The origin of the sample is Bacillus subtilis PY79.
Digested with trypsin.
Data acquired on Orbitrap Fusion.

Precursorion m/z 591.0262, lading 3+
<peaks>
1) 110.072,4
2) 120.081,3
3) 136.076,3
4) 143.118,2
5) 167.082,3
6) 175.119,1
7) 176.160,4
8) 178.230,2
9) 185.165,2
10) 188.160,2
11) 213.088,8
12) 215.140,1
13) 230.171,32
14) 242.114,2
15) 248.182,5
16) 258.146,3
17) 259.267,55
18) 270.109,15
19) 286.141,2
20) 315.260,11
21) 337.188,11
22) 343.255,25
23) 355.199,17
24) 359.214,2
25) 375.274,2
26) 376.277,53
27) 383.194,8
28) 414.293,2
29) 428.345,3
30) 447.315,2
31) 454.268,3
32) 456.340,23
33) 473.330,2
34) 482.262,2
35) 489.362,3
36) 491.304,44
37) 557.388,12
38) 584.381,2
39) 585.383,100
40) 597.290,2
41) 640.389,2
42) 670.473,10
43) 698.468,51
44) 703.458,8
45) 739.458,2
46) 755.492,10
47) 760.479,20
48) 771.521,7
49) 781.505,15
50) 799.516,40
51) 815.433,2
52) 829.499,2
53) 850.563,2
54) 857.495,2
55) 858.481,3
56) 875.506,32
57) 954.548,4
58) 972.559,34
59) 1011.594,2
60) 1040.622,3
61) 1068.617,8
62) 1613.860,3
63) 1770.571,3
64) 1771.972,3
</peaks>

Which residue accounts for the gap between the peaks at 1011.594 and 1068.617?
The distance between the peaks is 57.023, which fits the residue mass of glycine (G), 57.021.

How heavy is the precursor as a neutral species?
(m/z − 1.00728) × 3 = 1770.057 Da.

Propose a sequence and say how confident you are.
(tmt)-IIEITPN(deam)GIVDK(tmt)
Confidence: 99%

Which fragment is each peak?
585.38 is b3, 376.28 is y1, 698.47 is b4, 491.30 is y2, 799.52 is b5, 972.56 is y7, 230.17 is cleaved tag, 875.51 is y6, 343.26 is b1, 456.34 is b2, 760.48 is y5, 781.51 is b5-H2O, 270.11 is int. PN(deam)G, 557.39 is a3, 315.26 is a1, 670.47 is a4, 213.09 is int. PN(deam), 703.46 is y4, 383.19 is int. PN(deam)GI, 1068.62 is b8, 771.52 is a5, 954.55 is y7-H2O, 428.35 is a2, 1040.62 is a8, 858.48 is y6-NH3, 286.14 is int. N(deam)GI, 482.26 is int. PN(deam)GIV, 597.29 is int. PN(deam)GIVD, 857.50 is y6-H2O, 1011.59 is b7, 215.14 is int. IT

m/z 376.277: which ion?
It is y1 at m/z 376.277: the last residue (K), charge 1+.

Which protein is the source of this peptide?
Uncharacterized ABC transporter ATP-binding protein YkpA (ykpA, O31716), residues 506 to 517.

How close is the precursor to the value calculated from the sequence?
The calculated m/z comes out at 591.0254, for an error of +1.3 ppm.

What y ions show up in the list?
y1, y2, y4, y5, y6 and y7.